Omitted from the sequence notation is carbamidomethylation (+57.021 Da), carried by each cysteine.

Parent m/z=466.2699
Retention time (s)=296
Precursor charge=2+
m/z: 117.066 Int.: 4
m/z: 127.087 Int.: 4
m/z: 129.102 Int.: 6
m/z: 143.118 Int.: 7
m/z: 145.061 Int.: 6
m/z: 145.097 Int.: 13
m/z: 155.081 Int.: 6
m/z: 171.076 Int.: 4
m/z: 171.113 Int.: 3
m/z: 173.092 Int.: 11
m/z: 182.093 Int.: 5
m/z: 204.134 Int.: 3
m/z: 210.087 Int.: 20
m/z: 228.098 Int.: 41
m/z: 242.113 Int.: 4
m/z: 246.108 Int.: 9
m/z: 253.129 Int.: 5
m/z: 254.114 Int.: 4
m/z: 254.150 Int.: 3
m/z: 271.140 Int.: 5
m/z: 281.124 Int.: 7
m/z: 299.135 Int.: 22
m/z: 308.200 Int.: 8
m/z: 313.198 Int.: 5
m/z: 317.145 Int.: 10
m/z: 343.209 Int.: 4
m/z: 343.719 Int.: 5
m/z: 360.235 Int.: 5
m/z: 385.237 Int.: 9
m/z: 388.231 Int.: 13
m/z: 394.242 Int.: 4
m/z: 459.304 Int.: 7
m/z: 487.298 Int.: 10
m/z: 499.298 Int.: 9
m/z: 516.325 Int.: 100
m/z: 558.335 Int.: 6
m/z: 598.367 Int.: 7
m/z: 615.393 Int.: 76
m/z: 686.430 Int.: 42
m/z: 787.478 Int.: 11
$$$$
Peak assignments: y2 +GK = 204.134, y3 +R = 360.235, y4 +V = 459.304, y5 +G = 516.325, y6 +V = 615.393, y6++ = 308.200, y7 +A = 686.430, y7++ = 343.719, y8 +T = 787.478, y8++ = 394.242, b2 +GS = 145.061, b3 +T = 246.108, b4 +A = 317.145, y1-H2O = 129.102, y3-NH3 = 343.209, y5-NH3 = 499.298, y6-NH3 = 598.367, y8-H2O++ = 385.237, b3-H2O = 228.098, b4-H2O = 299.135, a2 = 117.066, internal-AV-CO = 143.118, internal-TA-CO = 145.097, internal-TA-H2O = 155.081, internal-AV = 171.113, internal-TA = 173.092, internal-GVR = 313.198
Candidate: GSTAVGVRGK
Confidence in the match: 99%
Formula: C38H70N14O13 | Calculated monoisotopic mass: 930.5247 Da | Precursor error: +0.6 ppm | Explained intensity: 83% | Bonds covered: 7 of 9 | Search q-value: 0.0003 | Protein: Proteasome subunit alpha type-7 (Psma7, Q9Z2U0) | Residues: 29-38 | Residues whose order the peaks leave open: G1-S2, G9-K10

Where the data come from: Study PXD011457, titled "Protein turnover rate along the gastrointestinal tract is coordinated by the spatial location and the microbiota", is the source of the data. The sample was prepared from Mus musculus. Experimental condition: treatment: germ-free. The sample was digested using trypsin. Frag. method: HCD.